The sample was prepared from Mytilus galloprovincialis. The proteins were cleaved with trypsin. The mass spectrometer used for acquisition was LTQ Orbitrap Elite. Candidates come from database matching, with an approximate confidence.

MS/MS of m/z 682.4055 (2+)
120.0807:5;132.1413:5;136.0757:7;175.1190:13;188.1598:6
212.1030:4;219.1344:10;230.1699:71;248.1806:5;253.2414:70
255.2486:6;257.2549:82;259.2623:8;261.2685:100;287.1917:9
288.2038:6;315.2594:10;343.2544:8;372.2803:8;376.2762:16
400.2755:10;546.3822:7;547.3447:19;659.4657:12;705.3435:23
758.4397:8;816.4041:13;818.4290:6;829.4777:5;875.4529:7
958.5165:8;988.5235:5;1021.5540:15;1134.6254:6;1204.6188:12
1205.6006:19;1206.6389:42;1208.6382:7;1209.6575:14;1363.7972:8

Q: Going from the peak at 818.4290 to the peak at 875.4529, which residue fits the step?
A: They sit 57.0239 apart, and that matches glycine (G) (residue mass 57.0215).

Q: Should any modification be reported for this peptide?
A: Yes, report a TMT 6/10/11-plex tag on the N-terminus, carbamidomethylation on C2 and a TMT 6/10/11-plex tag on K8.

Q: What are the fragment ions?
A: whole tag (230.1699) | a(1) (315.2594) | b(1) (343.2544) | y(1) (376.2762) | y(3) (546.3822) | y(4) (659.4657) | b(4) (705.3435) | b(5) (818.4290) | b(6) (875.4529) | y(7) (1021.5540) | prec (1363.7972)

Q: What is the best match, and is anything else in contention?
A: [TMT6plex]-IC[Carbamidomethyl]SDLGLK[TMT6plex]
Chance of being right: 99%